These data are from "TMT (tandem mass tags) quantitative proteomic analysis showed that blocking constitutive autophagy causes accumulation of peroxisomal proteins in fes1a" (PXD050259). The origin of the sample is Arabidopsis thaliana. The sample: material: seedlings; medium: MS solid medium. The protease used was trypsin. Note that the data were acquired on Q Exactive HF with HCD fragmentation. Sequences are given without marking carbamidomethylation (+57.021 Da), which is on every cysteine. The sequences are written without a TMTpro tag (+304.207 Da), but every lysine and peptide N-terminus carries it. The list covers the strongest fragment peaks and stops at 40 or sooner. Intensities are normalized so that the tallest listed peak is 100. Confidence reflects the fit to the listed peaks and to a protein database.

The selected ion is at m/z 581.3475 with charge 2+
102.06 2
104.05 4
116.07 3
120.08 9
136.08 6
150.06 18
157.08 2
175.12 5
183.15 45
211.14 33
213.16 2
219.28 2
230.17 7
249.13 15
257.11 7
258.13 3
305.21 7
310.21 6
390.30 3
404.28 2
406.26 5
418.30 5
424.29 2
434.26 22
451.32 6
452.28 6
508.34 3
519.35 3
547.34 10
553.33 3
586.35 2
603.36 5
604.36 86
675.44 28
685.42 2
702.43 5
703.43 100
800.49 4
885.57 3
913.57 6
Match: ELGVPIVM, 0.99
Mods: only the fixed ones
Monoisotopic mass: 1160.6800 Da
Precursor error: +0.4 ppm
Cleavages seen: 7 of 7
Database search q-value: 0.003
Precursor neutral mass: 1160.680 Da
Identified fragments: 703.43 b4; 604.36 b3; 183.15 int. PI-28; 211.14 int. PI; 675.44 a4; 434.26 b1; 150.06 y1; 249.13 y2; 547.34 b2; 305.21 tag ion; 913.57 b6; 310.21 int. VPI; 406.26 a1; 800.49 b5; 104.05 imm M; 519.35 a2; 885.57 a6; 685.42 b4-18; 586.35 b3-18; 213.16 int. IV; 102.06 imm E